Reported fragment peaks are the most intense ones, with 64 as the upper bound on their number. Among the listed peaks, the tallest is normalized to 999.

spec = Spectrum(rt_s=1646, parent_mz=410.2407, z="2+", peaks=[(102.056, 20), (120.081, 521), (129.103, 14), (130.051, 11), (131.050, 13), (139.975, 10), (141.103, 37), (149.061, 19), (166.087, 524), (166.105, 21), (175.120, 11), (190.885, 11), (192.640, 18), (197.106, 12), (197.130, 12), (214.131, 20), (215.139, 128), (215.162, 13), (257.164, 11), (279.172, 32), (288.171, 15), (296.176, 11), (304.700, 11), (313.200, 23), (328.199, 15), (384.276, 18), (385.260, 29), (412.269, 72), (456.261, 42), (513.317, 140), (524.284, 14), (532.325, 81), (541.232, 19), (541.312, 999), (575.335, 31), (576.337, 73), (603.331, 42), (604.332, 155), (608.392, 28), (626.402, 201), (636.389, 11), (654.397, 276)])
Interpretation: GRVVEIF
Posterior probability: 98%
Formula: C38H62N10O10
Monoisotopic mass: 818.4650 Da
Precursor error: +2.2 ppm
Bonds covered: 5 of 6
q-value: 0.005
Measured neutral mass: 818.467 Da
Cleavage: one end was not made by the enzyme
Residues the ladder does not order: G1-R2
Peak identities: 166.087 y1, 279.172 y2, 214.131 b2, 313.200 b3, 412.269 b4, 541.312 b5, 654.397 b6, 197.106 b2-NH3, 296.176 b3-NH3, 524.284 b5-NH3, 636.389 b6-H2O, 384.276 a4, 513.317 a5, 626.402 a6, 102.056 immonium E, 120.081 immonium F

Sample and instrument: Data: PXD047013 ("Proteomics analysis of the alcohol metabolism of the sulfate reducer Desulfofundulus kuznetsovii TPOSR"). Organism(s): Desulfofundulus sp. TPOSR. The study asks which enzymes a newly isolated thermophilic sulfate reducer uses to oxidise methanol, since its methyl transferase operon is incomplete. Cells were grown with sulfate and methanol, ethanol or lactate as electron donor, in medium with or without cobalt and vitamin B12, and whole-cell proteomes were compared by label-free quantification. Sample conditions: strain: TPOSR (DSM 110707); genome: GCF_011393055.1; material: cells; treatment: methanol (20 mM) as electron donor; time: mid-exponential phase. Proteolysis was carried out with trypsin. How were the spectra acquired? On Orbitrap Exploris 480, using HCD.